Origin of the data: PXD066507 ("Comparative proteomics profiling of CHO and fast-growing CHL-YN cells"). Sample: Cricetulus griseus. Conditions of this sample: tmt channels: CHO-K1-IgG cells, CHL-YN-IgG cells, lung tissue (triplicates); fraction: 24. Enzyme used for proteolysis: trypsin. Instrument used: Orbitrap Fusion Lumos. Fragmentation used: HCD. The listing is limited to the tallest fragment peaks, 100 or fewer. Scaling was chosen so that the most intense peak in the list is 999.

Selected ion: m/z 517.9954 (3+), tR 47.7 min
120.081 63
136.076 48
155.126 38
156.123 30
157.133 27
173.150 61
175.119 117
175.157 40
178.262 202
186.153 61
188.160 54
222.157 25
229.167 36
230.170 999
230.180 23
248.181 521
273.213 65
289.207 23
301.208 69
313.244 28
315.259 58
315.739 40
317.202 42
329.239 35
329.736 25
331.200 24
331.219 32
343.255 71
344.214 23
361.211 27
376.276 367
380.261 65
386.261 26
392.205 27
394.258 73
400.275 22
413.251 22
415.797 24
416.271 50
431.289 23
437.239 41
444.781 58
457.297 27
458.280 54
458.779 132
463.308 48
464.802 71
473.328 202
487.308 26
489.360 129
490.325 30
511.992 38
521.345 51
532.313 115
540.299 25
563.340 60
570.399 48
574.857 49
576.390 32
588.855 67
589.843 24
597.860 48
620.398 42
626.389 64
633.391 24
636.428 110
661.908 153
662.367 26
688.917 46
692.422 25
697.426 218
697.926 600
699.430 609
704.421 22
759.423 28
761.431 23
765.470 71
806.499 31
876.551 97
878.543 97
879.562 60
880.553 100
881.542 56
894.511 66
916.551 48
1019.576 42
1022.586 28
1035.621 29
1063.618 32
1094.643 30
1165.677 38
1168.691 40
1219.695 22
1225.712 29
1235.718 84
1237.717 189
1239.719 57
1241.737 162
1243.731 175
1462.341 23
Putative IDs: {"[+229.1629]-AK[+229.1629]EEFLK[+229.1629]": "99%"}
Molecular formula: C64[13C]12H125N12[15N]3O18 | Mass error: +0.2 ppm | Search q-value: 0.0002 | Observed mass: 1550.964 Da | Order taken from the database: none
Fragment annotation: cleaved tag = 230.170 | y1 = 376.276 | b4 2+ = 458.779 | y2 = 489.360 | b5 2+ = 532.313 | y3 = 636.428 | b3 2+ = 394.258 | y4 = 765.470 | b1 = 301.208 | b6 2+ = 588.855 | y5 = 894.511 | a1 = 273.213 | y6 2+ = 626.389 | F immonium = 120.081 | b4 = 916.551 | prec-H2O 3+ = 511.992 | b5 = 1063.618 | a5 = 1035.621 | b2 2+ = 329.736